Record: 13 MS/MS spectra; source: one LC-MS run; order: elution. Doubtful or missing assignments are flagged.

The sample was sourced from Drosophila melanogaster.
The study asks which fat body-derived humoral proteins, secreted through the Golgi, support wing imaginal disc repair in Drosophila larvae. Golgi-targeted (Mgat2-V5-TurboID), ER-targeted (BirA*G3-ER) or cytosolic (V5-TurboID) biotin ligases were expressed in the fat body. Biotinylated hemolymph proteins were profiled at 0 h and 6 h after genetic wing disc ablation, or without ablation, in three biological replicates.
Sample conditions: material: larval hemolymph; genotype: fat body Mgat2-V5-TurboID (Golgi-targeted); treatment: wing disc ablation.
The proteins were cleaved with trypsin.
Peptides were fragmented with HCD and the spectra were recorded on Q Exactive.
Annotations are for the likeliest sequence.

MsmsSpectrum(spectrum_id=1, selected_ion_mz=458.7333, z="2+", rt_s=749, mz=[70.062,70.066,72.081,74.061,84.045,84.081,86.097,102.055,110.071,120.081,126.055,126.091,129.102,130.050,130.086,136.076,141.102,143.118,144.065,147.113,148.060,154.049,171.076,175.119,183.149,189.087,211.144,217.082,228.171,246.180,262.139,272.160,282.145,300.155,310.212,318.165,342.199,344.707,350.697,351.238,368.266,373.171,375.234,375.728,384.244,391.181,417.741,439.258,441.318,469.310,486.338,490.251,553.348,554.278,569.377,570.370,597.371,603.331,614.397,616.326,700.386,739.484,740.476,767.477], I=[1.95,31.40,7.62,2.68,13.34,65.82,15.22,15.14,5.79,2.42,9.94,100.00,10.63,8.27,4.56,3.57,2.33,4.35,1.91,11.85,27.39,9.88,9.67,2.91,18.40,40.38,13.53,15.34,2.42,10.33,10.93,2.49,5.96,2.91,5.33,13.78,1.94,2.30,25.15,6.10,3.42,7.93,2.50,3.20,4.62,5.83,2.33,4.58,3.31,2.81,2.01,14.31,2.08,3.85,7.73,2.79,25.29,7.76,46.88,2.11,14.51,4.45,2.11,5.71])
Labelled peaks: 70.066 -> imm P, 72.081 -> imm V, 84.045 -> imm E-H2O, 84.081 -> imm K-NH3, 86.097 -> imm L/I, 102.055 -> imm E, 129.102 -> y1-H2O, 130.086 -> y1-NH3, 147.113 -> y1, 189.087 -> a2, 217.082 -> b2, 262.139 -> y2, 310.212 -> internal-PLV, 342.199 -> internal-LVE, 350.697 -> y6++, 373.171 -> y3-H2O, 391.181 -> y3, 439.258 -> internal-EPLV, 490.251 -> y4, 554.278 -> internal-PLVED, 603.331 -> y5, 700.386 -> y6
Peptide: SEPLVEDK [0.95]
Bonds covered: 6 of 7 | From protein: Hemolectin (Hml, Q9U5D0) | Location: 3709-3716 | Order not fixed by the main ion series: S1-E2

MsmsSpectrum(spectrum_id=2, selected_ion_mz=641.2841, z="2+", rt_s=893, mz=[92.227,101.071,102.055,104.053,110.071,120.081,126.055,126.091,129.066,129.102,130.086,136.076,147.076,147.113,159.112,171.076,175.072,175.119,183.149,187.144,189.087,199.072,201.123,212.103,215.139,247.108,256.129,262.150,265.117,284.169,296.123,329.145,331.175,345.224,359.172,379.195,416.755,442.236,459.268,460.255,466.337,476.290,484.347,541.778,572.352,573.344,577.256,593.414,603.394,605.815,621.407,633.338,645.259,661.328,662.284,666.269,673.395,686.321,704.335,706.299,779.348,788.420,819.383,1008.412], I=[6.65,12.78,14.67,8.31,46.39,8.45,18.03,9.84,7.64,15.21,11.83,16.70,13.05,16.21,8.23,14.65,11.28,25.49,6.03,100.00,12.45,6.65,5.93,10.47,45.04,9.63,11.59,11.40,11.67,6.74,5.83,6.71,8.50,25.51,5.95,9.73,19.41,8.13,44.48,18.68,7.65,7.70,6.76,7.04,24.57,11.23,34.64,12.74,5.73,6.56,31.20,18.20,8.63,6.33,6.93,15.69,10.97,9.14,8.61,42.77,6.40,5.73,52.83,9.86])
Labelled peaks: no ion series assigned
Peptide: no reliable match

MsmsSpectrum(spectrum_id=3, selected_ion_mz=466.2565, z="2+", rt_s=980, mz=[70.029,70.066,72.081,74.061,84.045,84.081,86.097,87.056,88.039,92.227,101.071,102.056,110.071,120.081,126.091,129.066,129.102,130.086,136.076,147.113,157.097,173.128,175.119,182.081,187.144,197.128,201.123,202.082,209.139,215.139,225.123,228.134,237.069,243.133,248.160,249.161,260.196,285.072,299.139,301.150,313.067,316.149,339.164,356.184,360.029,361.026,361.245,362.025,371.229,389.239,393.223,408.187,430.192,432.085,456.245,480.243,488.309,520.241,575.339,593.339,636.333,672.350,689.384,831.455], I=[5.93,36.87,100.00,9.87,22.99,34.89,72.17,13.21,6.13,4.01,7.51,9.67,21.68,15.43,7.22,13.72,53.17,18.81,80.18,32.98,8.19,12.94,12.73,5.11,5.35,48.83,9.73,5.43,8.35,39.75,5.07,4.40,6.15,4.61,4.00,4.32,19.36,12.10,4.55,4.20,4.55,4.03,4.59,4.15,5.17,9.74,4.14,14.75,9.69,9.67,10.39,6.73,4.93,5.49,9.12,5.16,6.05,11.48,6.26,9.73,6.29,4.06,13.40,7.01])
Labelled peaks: 72.081 -> imm V, 84.045 -> imm E-H2O, 84.081 -> imm K-NH3, 86.097 -> imm L/I, 87.056 -> imm N, 102.056 -> a1, 129.102 -> y1-H2O, 130.086 -> y1-NH3, 147.113 -> y1, 215.139 -> a2, 225.123 -> b2-H2O, 243.133 -> b2, 260.196 -> y2, 301.150 -> internal-NSV, 316.149 -> internal-SVE, 339.164 -> b3-H2O, 371.229 -> y3-H2O, 389.239 -> y3, 393.223 -> y7-NH3++, 430.192 -> internal-NSVE, 488.309 -> y4, 575.339 -> y5, 672.350 -> y6-NH3, 689.384 -> y6
Peptide: EINSVELK [0.95]
Bonds covered: 6 of 7 | From protein: Protein bangles and beads (bnb, P29746) | Location: 94-101 | Order not fixed by the main ion series: E1-I2

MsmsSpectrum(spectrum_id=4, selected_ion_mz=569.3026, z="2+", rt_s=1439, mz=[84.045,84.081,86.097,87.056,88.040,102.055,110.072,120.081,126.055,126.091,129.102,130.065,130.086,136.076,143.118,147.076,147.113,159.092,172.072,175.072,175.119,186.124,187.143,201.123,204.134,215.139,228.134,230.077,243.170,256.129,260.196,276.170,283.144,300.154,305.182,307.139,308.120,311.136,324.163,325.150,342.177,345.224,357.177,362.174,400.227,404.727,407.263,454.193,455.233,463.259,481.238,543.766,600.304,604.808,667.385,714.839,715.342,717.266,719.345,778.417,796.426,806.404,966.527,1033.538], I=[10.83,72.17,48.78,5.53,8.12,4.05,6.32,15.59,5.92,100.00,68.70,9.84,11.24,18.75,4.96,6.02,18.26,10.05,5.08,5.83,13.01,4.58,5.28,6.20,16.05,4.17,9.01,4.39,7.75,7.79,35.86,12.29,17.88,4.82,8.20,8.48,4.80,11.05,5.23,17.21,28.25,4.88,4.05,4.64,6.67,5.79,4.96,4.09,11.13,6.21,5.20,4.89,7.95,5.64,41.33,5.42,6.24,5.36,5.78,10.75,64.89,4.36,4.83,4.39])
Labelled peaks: no ion series assigned
Peptide: none found

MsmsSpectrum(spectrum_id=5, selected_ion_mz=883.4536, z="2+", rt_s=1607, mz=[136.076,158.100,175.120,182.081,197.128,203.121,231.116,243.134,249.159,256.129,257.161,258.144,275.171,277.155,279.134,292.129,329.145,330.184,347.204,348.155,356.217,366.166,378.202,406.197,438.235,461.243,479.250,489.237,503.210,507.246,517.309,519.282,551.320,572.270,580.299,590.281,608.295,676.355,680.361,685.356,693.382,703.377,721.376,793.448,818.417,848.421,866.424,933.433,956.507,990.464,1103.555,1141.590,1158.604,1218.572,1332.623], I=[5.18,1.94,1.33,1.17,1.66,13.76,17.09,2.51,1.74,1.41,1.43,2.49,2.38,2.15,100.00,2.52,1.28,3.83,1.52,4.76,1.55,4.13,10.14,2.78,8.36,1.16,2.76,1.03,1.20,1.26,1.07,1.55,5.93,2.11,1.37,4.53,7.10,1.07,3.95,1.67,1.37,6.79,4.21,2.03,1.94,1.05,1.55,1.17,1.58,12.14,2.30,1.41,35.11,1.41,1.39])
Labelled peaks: no ion series assigned
Peptide: no confident match

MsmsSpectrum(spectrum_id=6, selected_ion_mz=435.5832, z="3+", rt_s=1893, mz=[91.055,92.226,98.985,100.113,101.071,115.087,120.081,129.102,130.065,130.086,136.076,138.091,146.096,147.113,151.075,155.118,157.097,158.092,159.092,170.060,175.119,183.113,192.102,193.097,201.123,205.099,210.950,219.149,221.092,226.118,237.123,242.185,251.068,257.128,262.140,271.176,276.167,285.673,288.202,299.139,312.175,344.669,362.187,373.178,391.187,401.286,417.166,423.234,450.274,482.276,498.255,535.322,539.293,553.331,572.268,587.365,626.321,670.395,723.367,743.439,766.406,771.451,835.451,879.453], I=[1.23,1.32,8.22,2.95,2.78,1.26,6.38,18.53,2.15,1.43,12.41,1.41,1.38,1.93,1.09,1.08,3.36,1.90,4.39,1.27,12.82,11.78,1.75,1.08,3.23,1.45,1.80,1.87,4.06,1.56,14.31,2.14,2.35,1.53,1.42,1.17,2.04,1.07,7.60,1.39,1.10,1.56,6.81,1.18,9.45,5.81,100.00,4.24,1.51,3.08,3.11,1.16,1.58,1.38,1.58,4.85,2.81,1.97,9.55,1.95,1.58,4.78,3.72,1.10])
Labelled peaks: 158.092 -> y1-NH3, 159.092 -> imm W, 175.119 -> y1, 201.123 -> a2, 271.176 -> y2-NH3, 285.673 -> y4-NH3++, 288.202 -> y2, 401.286 -> y3, 450.274 -> y7-CH4SO++, 482.276 -> y7++, 553.331 -> b5-H2O, 587.365 -> y4, 771.451 -> y6-CH4SO, 835.451 -> y6
Peptide: EVLKTM[Oxidation]WLLR [0.85]
Bonds covered: 6 of 9 | From protein: Avidin (AVD, P02701) | Location: 115-124 | Order not fixed by the main ion series: E1-L3, T5-M6

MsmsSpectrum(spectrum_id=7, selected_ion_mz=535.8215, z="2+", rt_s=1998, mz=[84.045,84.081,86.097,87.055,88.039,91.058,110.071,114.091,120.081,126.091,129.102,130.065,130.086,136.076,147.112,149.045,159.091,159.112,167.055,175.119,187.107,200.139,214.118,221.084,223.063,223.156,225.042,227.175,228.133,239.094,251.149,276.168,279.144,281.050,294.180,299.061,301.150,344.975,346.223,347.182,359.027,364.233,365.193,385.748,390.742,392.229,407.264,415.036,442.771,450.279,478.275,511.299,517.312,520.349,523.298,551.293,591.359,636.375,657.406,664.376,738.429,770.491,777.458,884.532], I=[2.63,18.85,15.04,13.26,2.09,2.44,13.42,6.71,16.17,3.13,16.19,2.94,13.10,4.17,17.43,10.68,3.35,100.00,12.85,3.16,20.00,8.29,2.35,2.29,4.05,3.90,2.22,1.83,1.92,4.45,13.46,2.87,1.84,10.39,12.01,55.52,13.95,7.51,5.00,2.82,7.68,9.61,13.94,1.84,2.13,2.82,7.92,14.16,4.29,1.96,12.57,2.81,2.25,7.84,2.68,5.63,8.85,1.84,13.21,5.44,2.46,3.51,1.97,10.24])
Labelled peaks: no ion series assigned
Peptide: none found

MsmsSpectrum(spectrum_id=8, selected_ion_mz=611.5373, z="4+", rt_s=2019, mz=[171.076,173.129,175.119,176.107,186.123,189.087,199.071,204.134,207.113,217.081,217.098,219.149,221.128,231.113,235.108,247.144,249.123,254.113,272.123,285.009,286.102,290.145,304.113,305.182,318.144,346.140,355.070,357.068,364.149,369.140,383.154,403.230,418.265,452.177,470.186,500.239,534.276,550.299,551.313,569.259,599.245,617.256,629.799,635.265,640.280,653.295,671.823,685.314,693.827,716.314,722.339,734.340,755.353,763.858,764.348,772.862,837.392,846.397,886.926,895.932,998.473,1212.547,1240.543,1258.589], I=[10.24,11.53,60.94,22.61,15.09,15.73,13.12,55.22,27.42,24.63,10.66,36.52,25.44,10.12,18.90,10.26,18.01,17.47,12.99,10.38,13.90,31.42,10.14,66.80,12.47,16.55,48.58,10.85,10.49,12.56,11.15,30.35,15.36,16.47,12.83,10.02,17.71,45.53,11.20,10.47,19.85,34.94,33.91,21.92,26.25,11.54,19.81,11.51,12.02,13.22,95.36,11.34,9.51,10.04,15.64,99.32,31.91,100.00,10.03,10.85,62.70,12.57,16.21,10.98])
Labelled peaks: no ion series assigned
Peptide: no confident match

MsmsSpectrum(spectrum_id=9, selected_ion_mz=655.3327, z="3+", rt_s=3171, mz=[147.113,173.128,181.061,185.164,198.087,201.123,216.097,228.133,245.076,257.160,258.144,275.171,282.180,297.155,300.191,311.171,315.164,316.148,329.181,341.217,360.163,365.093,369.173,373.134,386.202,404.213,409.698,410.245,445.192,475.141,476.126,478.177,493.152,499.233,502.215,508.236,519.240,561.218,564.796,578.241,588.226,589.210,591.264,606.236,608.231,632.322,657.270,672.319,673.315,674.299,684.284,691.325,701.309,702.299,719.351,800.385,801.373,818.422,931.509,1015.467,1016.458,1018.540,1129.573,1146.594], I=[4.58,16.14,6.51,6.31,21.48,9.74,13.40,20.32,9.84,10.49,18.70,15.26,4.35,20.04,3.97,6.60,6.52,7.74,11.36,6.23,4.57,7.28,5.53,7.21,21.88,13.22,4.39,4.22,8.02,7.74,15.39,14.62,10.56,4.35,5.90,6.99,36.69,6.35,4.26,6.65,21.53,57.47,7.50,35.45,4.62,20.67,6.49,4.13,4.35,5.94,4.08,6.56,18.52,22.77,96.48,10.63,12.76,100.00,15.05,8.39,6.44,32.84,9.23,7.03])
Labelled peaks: 147.113 -> y1, 173.128 -> internal-SI-CO, 198.087 -> internal-TN-H2O, 201.123 -> internal-SI, 216.097 -> internal-TN, 228.133 -> internal-NL, 245.076 -> internal-DE, 257.160 -> y2-H2O, 258.144 -> y2-NH3, 275.171 -> y2, 282.180 -> internal-SIV-H2O, 297.155 -> internal-VQS-H2O, 300.191 -> internal-SIV, 311.171 -> internal-TNL-H2O, 315.164 -> internal-VQS, 316.148 -> internal-SID, 329.181 -> internal-TNL, 341.217 -> internal-NLI, 365.093 -> internal-C[+45.9877]TN, 373.134 -> internal-DEQ, 386.202 -> y3-H2O, 404.213 -> y3, 445.192 -> internal-SIDE, 475.141 -> b4-H2O, 476.126 -> b4-NH3, 478.177 -> internal-C[+45.9877]TNL, 493.152 -> b4, 502.215 -> y4-NH3, 519.240 -> y4, 564.796 -> y10-H2O++, 578.241 -> a5, 588.226 -> b5-H2O, 589.210 -> b5-NH3, 606.236 -> b5, 632.322 -> y5, 701.309 -> b6-H2O, 702.299 -> b6-NH3, 719.351 -> y6, 818.422 -> y7, 931.509 -> y8, 1015.467 -> b9-H2O, 1016.458 -> b9-NH3, 1018.540 -> y9, 1129.573 -> y10-NH3, 1146.594 -> y10
Peptide: QC[+45.9877]TNLIVQSIVSIDEQK [0.90]
From protein: Apolipophorins (apolpp, Q9V496) | Location: 2053-2069

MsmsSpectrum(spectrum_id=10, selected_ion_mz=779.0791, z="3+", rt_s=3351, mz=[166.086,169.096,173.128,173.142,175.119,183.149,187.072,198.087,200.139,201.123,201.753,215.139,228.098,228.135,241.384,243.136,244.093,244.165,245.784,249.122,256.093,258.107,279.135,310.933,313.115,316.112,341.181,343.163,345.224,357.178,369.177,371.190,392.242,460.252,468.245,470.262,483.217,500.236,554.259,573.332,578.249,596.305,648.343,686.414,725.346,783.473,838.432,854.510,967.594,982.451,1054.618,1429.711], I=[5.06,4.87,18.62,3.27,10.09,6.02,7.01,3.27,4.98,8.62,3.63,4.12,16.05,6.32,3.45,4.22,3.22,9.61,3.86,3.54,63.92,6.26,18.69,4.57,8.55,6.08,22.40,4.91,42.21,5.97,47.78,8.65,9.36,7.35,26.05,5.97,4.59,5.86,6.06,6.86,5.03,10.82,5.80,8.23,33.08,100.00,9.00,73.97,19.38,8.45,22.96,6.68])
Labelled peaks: no ion series assigned
Peptide: not identified

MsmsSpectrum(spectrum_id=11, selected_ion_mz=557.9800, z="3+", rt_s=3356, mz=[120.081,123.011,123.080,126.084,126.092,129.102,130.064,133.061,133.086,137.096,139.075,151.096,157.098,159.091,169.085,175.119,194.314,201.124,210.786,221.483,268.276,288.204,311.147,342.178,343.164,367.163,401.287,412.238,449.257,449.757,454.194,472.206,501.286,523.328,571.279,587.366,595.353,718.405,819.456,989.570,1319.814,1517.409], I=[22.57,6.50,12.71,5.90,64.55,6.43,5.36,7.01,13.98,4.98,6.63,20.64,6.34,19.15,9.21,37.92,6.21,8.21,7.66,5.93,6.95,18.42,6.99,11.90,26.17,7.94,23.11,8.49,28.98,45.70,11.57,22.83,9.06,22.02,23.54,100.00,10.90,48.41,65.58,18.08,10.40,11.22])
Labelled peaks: no ion series assigned
Peptide: not identified

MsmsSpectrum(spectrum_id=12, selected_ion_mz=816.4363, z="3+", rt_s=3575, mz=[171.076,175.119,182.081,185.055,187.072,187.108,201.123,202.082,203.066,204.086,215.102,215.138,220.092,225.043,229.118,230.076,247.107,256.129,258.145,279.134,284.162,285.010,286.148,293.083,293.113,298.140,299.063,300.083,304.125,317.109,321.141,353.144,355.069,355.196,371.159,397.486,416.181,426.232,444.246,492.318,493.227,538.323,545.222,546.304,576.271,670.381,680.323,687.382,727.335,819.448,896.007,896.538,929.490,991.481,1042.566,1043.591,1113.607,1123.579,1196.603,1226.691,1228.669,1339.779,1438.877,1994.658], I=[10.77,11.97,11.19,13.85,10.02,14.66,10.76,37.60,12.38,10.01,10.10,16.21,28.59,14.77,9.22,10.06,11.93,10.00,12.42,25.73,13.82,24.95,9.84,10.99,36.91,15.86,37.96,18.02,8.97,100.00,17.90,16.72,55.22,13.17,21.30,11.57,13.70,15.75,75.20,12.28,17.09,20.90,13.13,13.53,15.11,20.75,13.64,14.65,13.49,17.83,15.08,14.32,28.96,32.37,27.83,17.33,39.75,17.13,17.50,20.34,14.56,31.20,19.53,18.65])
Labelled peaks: 185.055 -> b2-NH3, 202.082 -> b2, 258.145 -> y2-H2O, 298.140 -> internal-PAE, 300.083 -> b3-NH3, 317.109 -> b3, 416.181 -> b4, 426.232 -> y4-H2O, 444.246 -> y4, 545.222 -> b5, 929.490 -> y8, 1042.566 -> y9, 1113.607 -> y10, 1226.691 -> y11, 1339.779 -> y12, 1438.877 -> y13
Peptide: SNDVEITSYVLLALLEKDPAEK [0.99]
Bonds covered: 11 of 21 | Order not fixed by the main ion series: S1-N2, I6-Y9, L15-D18, P19-K22

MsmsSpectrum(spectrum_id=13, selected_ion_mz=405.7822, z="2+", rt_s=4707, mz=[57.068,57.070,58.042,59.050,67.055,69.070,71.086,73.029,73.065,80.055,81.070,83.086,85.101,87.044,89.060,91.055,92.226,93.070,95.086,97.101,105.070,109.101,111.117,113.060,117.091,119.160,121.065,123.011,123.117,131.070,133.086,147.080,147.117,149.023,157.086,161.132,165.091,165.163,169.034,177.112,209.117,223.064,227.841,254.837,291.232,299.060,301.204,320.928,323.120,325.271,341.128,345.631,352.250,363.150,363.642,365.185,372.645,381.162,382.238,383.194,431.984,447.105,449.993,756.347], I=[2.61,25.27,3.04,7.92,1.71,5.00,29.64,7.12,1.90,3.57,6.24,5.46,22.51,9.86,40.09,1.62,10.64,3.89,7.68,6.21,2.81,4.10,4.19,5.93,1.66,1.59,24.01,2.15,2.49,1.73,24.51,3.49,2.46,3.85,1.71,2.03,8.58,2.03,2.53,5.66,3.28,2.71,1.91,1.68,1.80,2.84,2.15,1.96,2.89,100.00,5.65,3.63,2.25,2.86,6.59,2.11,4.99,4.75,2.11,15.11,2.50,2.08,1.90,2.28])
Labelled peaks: no ion series assigned
Peptide: no peptide assigned